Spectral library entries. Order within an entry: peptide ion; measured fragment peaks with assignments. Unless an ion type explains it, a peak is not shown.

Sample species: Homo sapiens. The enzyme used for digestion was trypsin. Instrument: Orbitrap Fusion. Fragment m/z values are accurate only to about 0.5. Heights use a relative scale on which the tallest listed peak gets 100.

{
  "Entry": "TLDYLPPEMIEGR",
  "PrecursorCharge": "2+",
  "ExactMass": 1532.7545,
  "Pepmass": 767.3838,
  "masses": [928.60, 465.07, 330.15, 187.13, 215.14, 136.18, 831.54, 475.27, 474.31, 416.31, 232.12, 1319.87, 343.20, 1041.65, 197.10, 685.44, 605.22],
  "heights": [100, 51, 50, 42, 24, 14, 14, 12, 12, 11, 10, 9, 9, 8, 7, 7, 6],
  "assignment": ["y8", "y8^2+", "b3", "a2", "b2", "immonium Y", "y7", "b4-H2O", "y4", "y7^2+", "y2", "y11", "y3-H2O", "y9", "b2-H2O", "b6-H2O", "y5"]
}
Chance of being right: 99%